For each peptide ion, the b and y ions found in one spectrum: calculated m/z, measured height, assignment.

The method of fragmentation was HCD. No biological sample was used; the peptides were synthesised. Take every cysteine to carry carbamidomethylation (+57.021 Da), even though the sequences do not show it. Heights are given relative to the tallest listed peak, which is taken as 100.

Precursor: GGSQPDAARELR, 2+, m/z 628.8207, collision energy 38
115.050	11	b2
175.119	46	y1
202.082	14	b3
288.203	71	y2
330.141	5	b4
358.214	100	y6^2
417.246	9	y3
464.254	30	y8^2
571.799	5	y10^2
600.310	4	y11^2
715.421	12	y6
840.396	11	b9
927.501	19	y8
969.438	23	b10
1082.522	8	b11

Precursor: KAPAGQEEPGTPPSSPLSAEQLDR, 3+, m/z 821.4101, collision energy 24
514.772	6	y9^2
533.762	3	b11^2
558.288	2	y10^2
582.288	2	b12^2
650.331	1	y12^2
660.331	1	y5
698.857	100	y13^2
717.847	2	b15^2
731.368	2	y6
811.394	6	b8
818.400	4	y7
826.418	4	y16^2
965.469	1	b10
1028.537	8	y9
1066.516	27	b11
1115.569	2	y10
1202.601	1	y11
1299.654	5	y12
1396.707	3	y13

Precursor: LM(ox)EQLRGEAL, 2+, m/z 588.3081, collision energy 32
132.102	8	y1
203.139	11	y2
261.127	14	b2
390.169	5	b3
394.210	2	b6^2
487.242	5	b8^2
518.228	2	b4
522.761	5	b9^2
531.766	2	y9^2
545.304	13	y5
658.388	16	y6
786.447	25	y7
915.489	100	y8
973.477	10	b8
1044.514	7	b9
1062.525	14	y9

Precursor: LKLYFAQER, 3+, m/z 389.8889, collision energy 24
175.119	13	y1
216.614	4	y3^2
242.186	8	b2
252.132	7	y4^2
304.162	34	y2
325.666	3	y5^2
355.270	4	b3
432.220	100	y3
503.257	83	y4
518.334	13	b4
527.788	18	y8^2
650.326	19	y5
665.402	15	b5
736.439	4	b6
813.389	9	y6
926.473	3	y7

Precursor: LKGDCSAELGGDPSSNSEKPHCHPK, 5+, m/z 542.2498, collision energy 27
242.186	3	b2
244.166	8	y2
331.152	3	b6^2
366.671	4	b7^2
388.187	3	y6^2
414.235	2	b4
431.192	10	b8^2
440.875	2	y11^3
452.235	3	y7^2
469.886	1	y12^3
487.734	4	b9^2
502.237	100	y13^3
516.245	1	b10^2
516.756	2	y8^2
540.579	13	y14^3
541.255	8	y4
559.586	6	y15^3
560.272	9	y9^2
574.265	4	b5
578.594	54	y16^3
602.269	3	b12^2
616.288	31	y17^3
617.293	19	y10^2
659.302	2	y18^3
660.809	22	y11^2
661.297	27	b6
678.314	2	y5
704.325	20	y12^2
732.334	20	b7
752.852	81	y13^2
775.367	7	y6
810.365	4	y14^2
838.876	9	y15^2
861.377	41	b8
867.387	31	y16^2
923.929	3	y17^2
974.461	2	b9

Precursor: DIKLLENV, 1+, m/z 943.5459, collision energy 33
229.118	12	b2
232.129	10	y2
357.213	25	b3
470.297	100	b4
474.256	11	y4
583.381	26	b5
712.424	15	b6
715.435	18	y6

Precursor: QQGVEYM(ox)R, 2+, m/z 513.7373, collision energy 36
175.119	43	y1
257.124	11	b2
314.146	2	b3
322.154	16	y2
485.218	57	y3
614.260	100	y4
713.329	9	y5
770.350	61	y6
898.409	2	y7

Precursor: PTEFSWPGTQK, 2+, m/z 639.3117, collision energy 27
147.113	7	y1
199.108	32	b2
275.171	6	y2
328.150	24	b3
376.219	5	y3
433.241	6	y4
475.219	14	b4
530.293	100	y5
562.251	8	b5
590.785	2	y10^2
716.373	24	y6
748.330	7	b6
803.405	42	y7
950.473	45	y8
1003.452	2	b9
1079.516	59	y9
1180.563	43	y10

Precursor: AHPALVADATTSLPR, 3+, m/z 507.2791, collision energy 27
175.119	5	y1
209.103	100	b2
272.172	24	y2
287.171	11	y5^2
295.176	5	b6^2
330.695	9	b7^2
337.695	8	y6^2
377.193	6	b4
385.256	25	y3
388.208	25	b8^2
423.727	12	b9^2
466.246	1	y9^2
472.288	88	y4
474.251	7	b10^2
490.277	36	b5
515.780	12	y10^2
573.336	97	y5
589.346	43	b6
656.367	5	y13^2
660.383	17	b7
674.383	48	y6
745.420	11	y7
775.410	40	b8
846.447	25	b9
860.447	11	y8
931.484	6	y9
947.495	4	b10

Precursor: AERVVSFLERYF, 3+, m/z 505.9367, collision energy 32
166.086	7	y1
321.682	5	b6^2
357.188	10	b3
364.192	7	y5^2
456.257	15	b4
485.251	22	y3
555.325	19	b5
594.330	11	b10^2
614.293	100	y4
642.357	49	b6
658.362	5	y10^2
722.883	5	y11^2
727.377	85	y5
789.425	53	b7
874.446	17	y6
961.478	18	y7

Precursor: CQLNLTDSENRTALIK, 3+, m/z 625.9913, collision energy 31
147.113	27	y1
260.197	15	y2
289.096	65	b2
373.281	4	y3
402.181	15	b3
408.259	4	y7^2
516.224	4	b4
516.296	23	y9^2
573.809	12	y10^2
624.333	41	y11^2
629.308	4	b5
680.875	34	y12^2
737.897	73	y13^2
752.346	4	b13^2
794.439	100	y14^2
808.888	3	b14^2
815.510	4	y7
858.468	6	y15^2
1031.584	6	y9
1146.611	6	y10
1247.659	7	y11

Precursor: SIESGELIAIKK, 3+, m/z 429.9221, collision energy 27
147.113	15	y1
201.123	52	b2
275.208	33	y2
286.710	3	y5^2
330.166	6	b3
343.252	3	y6^2
388.292	15	y3
436.284	18	y8^2
459.329	79	y4
479.800	55	y9^2
544.322	100	y10^2
572.413	45	y5
600.864	3	y11^2
603.262	6	b6
685.497	30	y6
814.540	3	y7
871.561	18	y8
958.593	6	y9